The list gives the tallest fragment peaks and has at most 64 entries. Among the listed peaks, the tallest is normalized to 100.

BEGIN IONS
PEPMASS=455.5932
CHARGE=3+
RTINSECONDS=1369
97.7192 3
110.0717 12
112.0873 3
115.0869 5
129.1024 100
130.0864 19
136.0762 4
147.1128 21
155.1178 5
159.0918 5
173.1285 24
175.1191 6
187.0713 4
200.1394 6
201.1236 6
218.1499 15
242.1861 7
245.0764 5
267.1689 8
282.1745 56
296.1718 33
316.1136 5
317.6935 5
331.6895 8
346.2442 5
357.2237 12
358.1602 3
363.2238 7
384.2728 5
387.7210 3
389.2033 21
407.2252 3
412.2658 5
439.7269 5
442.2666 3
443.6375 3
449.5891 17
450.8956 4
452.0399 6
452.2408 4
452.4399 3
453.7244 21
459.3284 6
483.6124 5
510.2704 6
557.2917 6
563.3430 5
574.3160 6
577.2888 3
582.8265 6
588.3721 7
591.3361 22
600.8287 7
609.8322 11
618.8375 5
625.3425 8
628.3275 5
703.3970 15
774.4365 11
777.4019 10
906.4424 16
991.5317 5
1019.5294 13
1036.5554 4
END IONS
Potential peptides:
  SLRPHADELKAK | very strong, 99%
Formula: C59H101N19O18; Error: +0.4 ppm; Matched intensity: 74%; Bond coverage: 9 of 11; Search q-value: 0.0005; Protein: Apolipoprotein A-IV (APOA4, P06727); Species: Homo sapiens; Neutral mass: 1363.758 Da; Order taken from the database: S1-L2, P4-H5
Marked peaks: 147.1128 [y1]; 218.1499 [y2]; 346.2442 [y3]; 459.3284 [y4]; 588.3721 [y5]; 703.3970 [y6]; 774.4365 [y7]; 387.7210 [y7++]; 582.8265 [y10++]; 201.1236 [b2]; 357.2237 [b3]; 591.3361 [b5]; 296.1718 [b5++]; 331.6895 [b6++]; 777.4019 [b7]; 389.2033 [b7++]; 906.4424 [b8]; 453.7244 [b8++]; 1019.5294 [b9]; 510.2704 [b9++]; 574.3160 [b10++]; 609.8322 [b11++]; 129.1024 [y1-H2O]; 130.0864 [y1-NH3]; 200.1394 [y2-H2O]; 600.8287 [b11-H2O++]; 173.1285 [a2]; 563.3430 [a5]; 991.5317 [a9]; 449.5891 [precursor-H2O+++]; 187.0713 [internal-AD]; 242.1861 [internal-LK]; 245.0764 [internal-DE]; 316.1136 [internal-ADE]; 358.1602 [internal-DEL]; 442.2666 [internal-ELKA]; 110.0717 [Imm-H]; 112.0873 [Imm-R-NH3]

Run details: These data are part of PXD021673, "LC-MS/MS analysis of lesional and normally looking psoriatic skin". The sample was prepared from Homo sapiens. Experimental condition: material: healthy skin; clinical group: healthy volunteer. Protein cleavage by trypsin. How were the spectra acquired? On Q Exactive, using HCD.